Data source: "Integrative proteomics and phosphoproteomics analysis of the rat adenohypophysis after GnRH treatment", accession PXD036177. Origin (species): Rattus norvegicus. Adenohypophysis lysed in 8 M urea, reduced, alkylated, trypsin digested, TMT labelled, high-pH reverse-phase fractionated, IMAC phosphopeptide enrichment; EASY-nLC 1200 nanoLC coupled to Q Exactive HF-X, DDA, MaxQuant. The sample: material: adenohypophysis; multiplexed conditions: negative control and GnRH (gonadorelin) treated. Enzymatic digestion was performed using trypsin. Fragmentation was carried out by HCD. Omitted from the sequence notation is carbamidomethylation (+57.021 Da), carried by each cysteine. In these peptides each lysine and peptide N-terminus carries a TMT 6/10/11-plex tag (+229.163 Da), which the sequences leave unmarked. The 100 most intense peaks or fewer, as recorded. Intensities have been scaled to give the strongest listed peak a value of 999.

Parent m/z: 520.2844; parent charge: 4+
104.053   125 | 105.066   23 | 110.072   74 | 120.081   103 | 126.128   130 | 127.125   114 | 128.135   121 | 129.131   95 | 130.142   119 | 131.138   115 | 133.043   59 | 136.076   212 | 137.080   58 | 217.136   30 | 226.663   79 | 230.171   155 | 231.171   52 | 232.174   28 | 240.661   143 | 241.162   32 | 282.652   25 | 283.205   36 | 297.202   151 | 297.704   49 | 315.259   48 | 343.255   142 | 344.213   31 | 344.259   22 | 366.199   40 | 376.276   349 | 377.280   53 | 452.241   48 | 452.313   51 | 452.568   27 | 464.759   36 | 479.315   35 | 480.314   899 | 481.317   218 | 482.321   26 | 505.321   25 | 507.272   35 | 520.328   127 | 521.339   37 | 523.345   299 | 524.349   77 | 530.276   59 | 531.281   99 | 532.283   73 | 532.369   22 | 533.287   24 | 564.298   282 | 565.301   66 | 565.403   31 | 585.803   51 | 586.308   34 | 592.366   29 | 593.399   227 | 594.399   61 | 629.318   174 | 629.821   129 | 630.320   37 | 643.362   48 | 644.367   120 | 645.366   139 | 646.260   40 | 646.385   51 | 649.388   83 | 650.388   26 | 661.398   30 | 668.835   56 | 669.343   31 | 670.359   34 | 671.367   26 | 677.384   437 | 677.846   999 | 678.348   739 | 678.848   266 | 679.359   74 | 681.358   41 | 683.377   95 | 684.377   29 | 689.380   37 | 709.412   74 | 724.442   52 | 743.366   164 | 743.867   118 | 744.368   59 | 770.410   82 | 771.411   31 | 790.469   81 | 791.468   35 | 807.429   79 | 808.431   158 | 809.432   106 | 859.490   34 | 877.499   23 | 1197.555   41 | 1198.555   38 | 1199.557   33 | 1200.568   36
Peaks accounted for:
376.276	y1
505.321	y2
709.412	y4
585.803	y8++
629.318	y9++
677.846	y10++
743.366	y11++
343.255	b1
480.314	b2
240.661	b2++
593.399	b3
297.202	b3++
724.442	b4
668.835	y10-H2O++
315.259	a1
565.403	a3
104.053	imm(M)
110.072	imm(H)
120.081	imm(F)
230.171	whole tag
126.128	reporter
127.125	reporter
128.135	reporter
129.131	reporter
130.142	reporter
131.138	reporter
231.171	whole tag isotope
241.162	b2++ isotope
297.704	b3++ isotope
344.259	b1 isotope
377.280	y1 isotope
481.317	b2 isotope
482.321	b2 2nd isotope
586.308	y8++ isotope
594.399	b3 isotope
629.821	y9++ isotope
630.320	y9++ 2nd isotope
678.348	y10++ isotope
678.848	y10++ 2nd isotope
743.867	y11++ isotope
744.368	y11++ 2nd isotope
Candidate: IHIMPSLNPDGFEK and a sodium ion in place of a proton (+21.982 Da), position not fixed by the fragments - 90%
Protein's organism: Rattus norvegicus
Observed mass: 2077.108 Da